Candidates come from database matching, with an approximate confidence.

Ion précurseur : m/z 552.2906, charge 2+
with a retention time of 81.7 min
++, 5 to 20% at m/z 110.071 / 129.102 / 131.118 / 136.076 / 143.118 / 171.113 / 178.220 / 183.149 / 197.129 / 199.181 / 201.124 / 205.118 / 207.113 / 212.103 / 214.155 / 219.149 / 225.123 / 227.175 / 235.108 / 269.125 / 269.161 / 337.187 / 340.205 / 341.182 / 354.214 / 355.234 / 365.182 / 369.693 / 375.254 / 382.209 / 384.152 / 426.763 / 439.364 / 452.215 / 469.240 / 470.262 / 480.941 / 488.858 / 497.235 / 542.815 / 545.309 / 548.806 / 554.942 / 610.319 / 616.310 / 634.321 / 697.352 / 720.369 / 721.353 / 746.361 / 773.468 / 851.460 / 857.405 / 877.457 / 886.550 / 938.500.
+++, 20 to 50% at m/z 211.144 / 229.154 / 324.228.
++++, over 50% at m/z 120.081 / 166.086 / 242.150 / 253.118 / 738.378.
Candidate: IQIDPNGLSF - firm
Mods: none; Calculated mass: 1102.5659 Da; Precursor error: +0.7 ppm; Matched intensity: 58%; Bond coverage: 6 of 9; Source protein: Kininogen-1 (KNG1, P01042); Measured neutral mass: 1102.567 Da
Fragment assignments:
120.081 immonium F
143.118 int GL-CO
166.086 y1
171.113 int GL
201.124 int LS
212.103 int PN
214.155 a2
225.123 b2-NH3
235.108 y2-H2O
242.150 b2
253.118 y2
269.125 int PNG
355.234 b3
382.209 int PNGL
384.152 int DPNG
469.240 int PNGLS
470.262 b4
616.310 y6-H2O
634.321 y6
720.369 b7-H2O
721.353 b7-NH3
738.378 b7
851.460 b8
938.500 b9

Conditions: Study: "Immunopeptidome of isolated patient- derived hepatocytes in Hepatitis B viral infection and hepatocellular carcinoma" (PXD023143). Organism(s): Homo sapiens. The sample: extract: HLA-I bound peptides (immunoprecipitation). Which protease was used? None; the peptides were measured undigested. Instrument and fragmentation method: Orbitrap Fusion Lumos, HCD.